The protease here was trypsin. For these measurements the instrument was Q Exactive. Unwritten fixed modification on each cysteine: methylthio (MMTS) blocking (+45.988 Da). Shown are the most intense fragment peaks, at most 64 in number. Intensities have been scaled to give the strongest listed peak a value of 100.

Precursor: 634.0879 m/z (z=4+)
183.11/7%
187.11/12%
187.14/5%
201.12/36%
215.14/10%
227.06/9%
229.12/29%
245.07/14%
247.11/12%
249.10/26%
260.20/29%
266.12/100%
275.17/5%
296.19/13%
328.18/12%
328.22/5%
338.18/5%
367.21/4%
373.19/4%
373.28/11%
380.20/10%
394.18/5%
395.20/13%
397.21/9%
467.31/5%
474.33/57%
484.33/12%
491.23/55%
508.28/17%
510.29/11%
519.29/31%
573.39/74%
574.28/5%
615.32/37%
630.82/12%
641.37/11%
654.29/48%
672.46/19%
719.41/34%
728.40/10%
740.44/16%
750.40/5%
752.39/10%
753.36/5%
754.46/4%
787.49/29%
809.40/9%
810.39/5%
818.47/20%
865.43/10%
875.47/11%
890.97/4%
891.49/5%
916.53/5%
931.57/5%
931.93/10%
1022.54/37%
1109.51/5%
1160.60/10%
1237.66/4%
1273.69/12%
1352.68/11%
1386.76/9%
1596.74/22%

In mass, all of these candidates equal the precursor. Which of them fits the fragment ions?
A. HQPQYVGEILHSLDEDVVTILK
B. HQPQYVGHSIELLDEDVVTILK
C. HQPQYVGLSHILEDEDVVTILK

The answer is HQPQYVGLSHILEDEDVVTILK, option C.

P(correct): 99%
Peaks accounted for: 183.11 = internal-LS-H2O, 187.14 = y3++, 201.12 = internal-LS, 215.14 = internal-TI, 227.06 = internal-ED-H2O, 245.07 = internal-ED, 249.10 = b2-NH3, 260.20 = y2, 266.12 = b2, 328.22 = y6-NH3++, 338.18 = internal-LSH, 373.28 = y3, 395.20 = internal-GLSH, 474.33 = y4, 491.23 = b4, 573.39 = y5, 574.28 = b10++, 630.82 = b11++, 654.29 = b5, 672.46 = y6, 753.36 = b6, 787.49 = y7, 809.40 = b14++, 810.39 = b7, 916.53 = y8, 1160.60 = y10, 1273.69 = y11, 1386.76 = y12